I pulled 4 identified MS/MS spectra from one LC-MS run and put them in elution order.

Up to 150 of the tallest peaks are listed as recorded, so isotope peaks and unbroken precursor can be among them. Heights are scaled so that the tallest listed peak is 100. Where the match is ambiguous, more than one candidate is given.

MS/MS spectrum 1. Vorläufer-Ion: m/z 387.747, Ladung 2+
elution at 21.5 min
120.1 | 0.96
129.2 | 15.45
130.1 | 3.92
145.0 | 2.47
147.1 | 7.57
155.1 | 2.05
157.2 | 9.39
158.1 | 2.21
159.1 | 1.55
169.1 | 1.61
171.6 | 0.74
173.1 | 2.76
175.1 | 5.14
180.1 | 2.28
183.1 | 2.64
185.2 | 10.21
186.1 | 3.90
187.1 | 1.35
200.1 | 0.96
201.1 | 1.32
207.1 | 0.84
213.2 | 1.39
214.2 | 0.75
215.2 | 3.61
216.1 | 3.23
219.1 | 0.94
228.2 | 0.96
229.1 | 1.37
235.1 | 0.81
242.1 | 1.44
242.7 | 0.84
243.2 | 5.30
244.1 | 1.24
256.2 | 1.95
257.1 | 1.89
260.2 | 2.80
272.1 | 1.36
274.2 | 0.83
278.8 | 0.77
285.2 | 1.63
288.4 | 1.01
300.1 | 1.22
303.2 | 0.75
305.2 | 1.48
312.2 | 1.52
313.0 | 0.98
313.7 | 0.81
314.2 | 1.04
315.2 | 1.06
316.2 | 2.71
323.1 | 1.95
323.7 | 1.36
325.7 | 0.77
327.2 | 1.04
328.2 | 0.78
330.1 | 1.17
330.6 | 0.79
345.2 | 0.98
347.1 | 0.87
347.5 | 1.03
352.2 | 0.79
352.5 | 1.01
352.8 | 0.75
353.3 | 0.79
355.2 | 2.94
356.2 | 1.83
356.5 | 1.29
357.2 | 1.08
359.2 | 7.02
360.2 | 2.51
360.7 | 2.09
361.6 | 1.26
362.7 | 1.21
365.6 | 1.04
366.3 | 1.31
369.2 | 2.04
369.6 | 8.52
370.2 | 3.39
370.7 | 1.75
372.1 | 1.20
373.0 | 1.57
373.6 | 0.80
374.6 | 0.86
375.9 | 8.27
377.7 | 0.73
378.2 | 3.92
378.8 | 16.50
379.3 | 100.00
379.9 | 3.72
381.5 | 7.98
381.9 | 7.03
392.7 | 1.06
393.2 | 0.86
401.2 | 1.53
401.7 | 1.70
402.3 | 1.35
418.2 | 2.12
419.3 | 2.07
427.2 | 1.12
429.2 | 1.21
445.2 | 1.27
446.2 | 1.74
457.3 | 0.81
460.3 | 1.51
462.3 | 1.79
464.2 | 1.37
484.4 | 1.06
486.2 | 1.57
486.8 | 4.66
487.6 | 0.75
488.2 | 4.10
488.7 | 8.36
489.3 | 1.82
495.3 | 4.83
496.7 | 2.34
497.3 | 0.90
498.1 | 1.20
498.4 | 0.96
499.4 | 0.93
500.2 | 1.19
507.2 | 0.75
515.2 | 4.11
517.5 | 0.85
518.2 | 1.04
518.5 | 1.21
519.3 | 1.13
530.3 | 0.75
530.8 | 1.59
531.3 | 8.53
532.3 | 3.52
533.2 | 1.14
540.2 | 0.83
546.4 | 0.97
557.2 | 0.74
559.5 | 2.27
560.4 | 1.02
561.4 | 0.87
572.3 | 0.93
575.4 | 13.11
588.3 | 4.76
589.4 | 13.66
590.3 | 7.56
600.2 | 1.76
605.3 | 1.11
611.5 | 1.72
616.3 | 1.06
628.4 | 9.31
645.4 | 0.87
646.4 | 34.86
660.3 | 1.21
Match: KALAMIK
Match confidence: 98%
Cleavages seen: 4 of 6
Source protein: Histidine kinase/HSP90-like ATPase domain-containing protein (AB1Y20_016656, A0AB34ICA3)
Ions assigned: 129.2 [y1-H2O], 147.1 [y1], 183.1 [b2-NH3], 243.2 [y2-NH3], 260.2 [y2], 378.8 [precursor-H2O^2], 515.2 [b5], 575.4 [y5], 628.4 [b6], 646.4 [y6]

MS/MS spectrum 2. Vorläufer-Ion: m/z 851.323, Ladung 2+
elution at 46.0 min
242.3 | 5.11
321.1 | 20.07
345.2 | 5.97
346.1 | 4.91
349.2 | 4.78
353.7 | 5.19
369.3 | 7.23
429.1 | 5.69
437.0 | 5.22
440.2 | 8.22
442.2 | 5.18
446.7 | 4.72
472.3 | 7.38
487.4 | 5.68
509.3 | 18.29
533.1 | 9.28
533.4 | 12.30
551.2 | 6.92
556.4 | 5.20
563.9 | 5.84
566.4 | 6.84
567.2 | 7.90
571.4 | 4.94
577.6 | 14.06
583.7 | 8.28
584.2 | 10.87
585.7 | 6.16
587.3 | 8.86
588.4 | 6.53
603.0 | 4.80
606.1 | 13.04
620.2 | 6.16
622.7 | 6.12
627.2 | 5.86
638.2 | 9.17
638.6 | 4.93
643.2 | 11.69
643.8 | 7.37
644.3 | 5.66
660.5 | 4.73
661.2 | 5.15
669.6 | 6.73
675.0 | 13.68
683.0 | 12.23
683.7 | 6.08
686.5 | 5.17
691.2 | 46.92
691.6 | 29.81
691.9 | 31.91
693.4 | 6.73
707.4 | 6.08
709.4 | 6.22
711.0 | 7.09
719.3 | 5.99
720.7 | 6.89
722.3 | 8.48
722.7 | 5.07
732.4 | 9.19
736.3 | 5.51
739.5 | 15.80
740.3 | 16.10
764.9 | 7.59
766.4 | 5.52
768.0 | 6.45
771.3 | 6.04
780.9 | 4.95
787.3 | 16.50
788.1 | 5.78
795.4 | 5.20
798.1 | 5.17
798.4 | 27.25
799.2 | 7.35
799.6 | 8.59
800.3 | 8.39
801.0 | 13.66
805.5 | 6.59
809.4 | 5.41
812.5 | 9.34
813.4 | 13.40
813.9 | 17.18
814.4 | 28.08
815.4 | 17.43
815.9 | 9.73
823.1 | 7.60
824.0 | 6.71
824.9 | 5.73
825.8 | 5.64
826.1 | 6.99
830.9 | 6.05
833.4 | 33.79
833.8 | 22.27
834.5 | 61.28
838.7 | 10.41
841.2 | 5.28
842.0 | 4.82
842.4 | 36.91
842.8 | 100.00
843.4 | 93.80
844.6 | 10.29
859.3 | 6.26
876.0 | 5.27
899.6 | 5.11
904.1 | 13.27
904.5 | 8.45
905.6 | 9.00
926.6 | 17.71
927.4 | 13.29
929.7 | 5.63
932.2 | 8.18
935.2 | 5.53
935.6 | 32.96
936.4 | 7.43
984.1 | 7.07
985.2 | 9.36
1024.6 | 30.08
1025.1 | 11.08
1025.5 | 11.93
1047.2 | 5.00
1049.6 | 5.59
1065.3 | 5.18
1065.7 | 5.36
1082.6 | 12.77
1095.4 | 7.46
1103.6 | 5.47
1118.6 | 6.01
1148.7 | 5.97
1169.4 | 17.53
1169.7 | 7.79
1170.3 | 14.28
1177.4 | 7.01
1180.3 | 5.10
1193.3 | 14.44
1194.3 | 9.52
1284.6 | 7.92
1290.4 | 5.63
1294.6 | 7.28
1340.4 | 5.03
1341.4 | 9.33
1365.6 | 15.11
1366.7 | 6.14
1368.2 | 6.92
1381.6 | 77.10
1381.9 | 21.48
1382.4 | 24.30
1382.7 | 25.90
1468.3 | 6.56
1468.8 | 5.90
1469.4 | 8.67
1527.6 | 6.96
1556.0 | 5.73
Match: C[Carbamidomethyl]C[Carbamidomethyl]PDSFHC[Carbamidomethyl]EFQSK
Match confidence: 99%
Cleavages seen: 9 of 12
Source protein: CBM1 domain-containing protein (AB1Y20_011155, A0AB34IL09)
Ions assigned: 321.1 [b2], 345.2 [y3-NH3], 509.3 [y4], 620.2 [b5], 638.2 [y5], 691.2 [y11^2], 798.4 [y6], 842.8 [precursor-H2O^2], 904.5 [b7], 935.6 [y7], 936.4 [y7 M+1], 1082.6 [y8], 1169.4 [y9], 1193.3 [b9], 1194.3 [b9 M+1], 1284.6 [y10], 1340.4 [b10], 1381.6 [y11]

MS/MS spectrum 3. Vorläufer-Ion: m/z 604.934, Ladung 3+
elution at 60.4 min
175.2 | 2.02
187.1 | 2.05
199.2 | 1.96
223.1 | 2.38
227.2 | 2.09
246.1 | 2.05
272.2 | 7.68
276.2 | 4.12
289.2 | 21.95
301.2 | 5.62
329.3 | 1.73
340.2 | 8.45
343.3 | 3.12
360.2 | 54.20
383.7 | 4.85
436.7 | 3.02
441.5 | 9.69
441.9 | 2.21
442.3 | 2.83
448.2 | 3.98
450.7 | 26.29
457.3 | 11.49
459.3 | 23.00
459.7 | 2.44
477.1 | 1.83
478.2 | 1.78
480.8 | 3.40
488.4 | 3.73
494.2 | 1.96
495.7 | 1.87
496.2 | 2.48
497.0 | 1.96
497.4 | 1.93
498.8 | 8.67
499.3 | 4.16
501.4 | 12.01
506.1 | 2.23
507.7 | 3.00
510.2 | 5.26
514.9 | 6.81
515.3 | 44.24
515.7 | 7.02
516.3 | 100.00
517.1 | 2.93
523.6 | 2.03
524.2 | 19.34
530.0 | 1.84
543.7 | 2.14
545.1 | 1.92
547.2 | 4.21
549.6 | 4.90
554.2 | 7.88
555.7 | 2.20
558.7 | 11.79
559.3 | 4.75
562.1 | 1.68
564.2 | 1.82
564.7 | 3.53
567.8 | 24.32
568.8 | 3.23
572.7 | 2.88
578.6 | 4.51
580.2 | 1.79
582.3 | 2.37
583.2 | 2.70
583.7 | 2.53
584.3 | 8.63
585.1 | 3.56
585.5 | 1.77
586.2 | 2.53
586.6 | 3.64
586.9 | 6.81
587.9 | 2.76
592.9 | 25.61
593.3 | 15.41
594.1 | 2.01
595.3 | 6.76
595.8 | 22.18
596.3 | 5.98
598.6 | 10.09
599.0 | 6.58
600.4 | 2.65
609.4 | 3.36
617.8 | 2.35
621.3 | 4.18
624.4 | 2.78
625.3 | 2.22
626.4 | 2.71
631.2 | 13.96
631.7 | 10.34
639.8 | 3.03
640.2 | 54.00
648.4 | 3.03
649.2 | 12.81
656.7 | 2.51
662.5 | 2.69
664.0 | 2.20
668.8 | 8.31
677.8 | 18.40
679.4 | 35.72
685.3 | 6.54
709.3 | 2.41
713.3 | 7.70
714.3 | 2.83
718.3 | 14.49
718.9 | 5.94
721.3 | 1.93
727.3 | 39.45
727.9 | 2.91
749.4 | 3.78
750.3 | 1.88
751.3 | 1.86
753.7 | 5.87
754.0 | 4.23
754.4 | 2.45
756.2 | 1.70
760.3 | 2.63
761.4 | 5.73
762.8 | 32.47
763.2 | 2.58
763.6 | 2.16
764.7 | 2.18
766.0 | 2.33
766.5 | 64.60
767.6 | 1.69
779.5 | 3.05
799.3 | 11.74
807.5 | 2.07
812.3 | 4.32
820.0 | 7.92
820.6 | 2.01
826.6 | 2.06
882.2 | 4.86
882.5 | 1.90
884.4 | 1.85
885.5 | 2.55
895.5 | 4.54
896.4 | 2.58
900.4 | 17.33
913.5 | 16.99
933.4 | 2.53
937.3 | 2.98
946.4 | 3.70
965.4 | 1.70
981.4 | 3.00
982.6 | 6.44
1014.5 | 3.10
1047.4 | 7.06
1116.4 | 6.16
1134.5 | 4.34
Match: HETADMNTFSYGVANR
Match confidence: 99%
Cleavages seen: 11 of 15
Source protein: Glutamine synthetase (AB1Y20_018970, A0AB34JR10)
Ions assigned: 175.2 [y1], 289.2 [y2], 340.2 [a3 or y6^2], 360.2 [y3], 450.7 [b8^2], 457.3 [y8^2], 459.3 [y4], 498.8 [y9-H2O^2], 515.3 [b9-H2O^2], 516.3 [y5], 524.2 [b9^2], 554.2 [b5], 558.7 [b10-H2O^2], 567.8 [b10^2], 640.2 [b11-H2O^2], 649.2 [b11^2], 668.8 [b12-H2O^2], 677.8 [b12^2], 679.4 [y6], 685.3 [b6], 718.3 [b13-H2O^2], 727.3 [b13^2], 762.8 [b14^2], 766.5 [y7], 767.6 [y7 M+1], 799.3 [b7], 900.4 [b8], 913.5 [y8], 1014.5 [y9], 1047.4 [b9], 1134.5 [b10]

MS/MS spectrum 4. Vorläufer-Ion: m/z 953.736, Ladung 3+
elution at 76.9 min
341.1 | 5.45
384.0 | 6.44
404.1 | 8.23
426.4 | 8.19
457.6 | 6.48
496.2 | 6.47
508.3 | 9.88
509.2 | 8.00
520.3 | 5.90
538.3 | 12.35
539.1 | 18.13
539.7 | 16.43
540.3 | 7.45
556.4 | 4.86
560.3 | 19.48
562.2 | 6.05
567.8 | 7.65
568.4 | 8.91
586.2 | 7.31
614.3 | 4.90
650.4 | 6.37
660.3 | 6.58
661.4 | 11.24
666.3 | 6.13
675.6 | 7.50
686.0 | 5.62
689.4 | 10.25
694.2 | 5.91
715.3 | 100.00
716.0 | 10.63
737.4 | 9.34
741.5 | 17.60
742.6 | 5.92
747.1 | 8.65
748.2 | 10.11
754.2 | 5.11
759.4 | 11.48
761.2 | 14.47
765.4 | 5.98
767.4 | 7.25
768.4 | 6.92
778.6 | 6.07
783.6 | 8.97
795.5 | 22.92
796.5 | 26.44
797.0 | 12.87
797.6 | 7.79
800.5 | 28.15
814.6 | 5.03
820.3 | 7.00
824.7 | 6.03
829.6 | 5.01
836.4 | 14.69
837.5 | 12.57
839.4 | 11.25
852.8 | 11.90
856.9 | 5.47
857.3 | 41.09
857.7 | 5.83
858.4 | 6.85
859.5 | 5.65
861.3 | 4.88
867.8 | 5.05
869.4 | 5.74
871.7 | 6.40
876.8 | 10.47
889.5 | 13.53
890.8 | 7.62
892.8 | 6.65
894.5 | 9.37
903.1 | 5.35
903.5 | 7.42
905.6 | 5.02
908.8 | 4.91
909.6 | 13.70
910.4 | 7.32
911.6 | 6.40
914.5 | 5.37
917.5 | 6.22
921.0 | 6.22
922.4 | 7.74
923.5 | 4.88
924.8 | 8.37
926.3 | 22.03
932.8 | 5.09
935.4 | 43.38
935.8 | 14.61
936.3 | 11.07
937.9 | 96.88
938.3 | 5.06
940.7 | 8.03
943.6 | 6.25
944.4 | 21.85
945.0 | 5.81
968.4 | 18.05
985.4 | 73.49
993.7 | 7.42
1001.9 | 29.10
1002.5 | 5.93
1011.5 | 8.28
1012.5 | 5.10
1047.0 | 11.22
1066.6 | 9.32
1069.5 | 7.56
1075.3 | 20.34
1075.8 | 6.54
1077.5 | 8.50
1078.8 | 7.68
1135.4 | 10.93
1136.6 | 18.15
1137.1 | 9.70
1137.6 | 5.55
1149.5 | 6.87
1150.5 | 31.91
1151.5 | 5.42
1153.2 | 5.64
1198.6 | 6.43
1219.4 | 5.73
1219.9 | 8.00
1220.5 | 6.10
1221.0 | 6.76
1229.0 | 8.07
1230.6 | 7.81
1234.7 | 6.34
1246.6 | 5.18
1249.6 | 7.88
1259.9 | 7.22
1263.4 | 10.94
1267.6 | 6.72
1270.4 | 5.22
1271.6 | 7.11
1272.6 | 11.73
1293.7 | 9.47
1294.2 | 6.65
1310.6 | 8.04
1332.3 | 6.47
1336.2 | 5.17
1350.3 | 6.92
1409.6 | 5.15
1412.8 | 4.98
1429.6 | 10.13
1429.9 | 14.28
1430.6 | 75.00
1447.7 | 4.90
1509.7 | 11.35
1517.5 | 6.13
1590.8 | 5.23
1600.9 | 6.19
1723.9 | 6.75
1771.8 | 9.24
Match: AC[Carbamidomethyl]PAC[Carbamidomethyl]PSLQPTSC[Carbamidomethyl]PPC[Carbamidomethyl]PAC[Carbamidomethyl]TLEC[Carbamidomethyl]PK
Match confidence: 90%
Cleavages seen: 9 of 24
Source protein: Inorganic diphosphatase (AB1Y20_015178, A0AB34JZM8)
Ions assigned: 404.1 [y3], 538.3 [y9^2], 560.3 [b5], 715.3 [y12^2], 716.0 [b13^2], 795.5 [y13^2], 857.3 [b8], 889.5 [y15^2], 892.8 [b16^2], 937.9 [y16^2], 985.4 [b9], 1001.9 [y17^2], 1150.5 [y20^2], 1230.6 [y21^2], 1429.6 [y12], 1430.6 [b13], 1509.7 [b14-H2O]

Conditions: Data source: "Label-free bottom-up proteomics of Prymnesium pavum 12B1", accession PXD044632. The origin of the sample is Prymnesium parvum. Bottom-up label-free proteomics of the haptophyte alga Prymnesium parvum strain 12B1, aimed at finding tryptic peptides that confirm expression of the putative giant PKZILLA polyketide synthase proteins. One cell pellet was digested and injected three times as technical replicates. Conditions of this sample: strain: 12B1; material: lyophilized cell pellet; extract: tryptic peptides (urea/SDS lysate). Digestion of the proteins employed trypsin. Instrument: Orbitrap Fusion; fragmentation: CID. Low-resolution MS/MS; allow 0.5 m/z on fragment masses.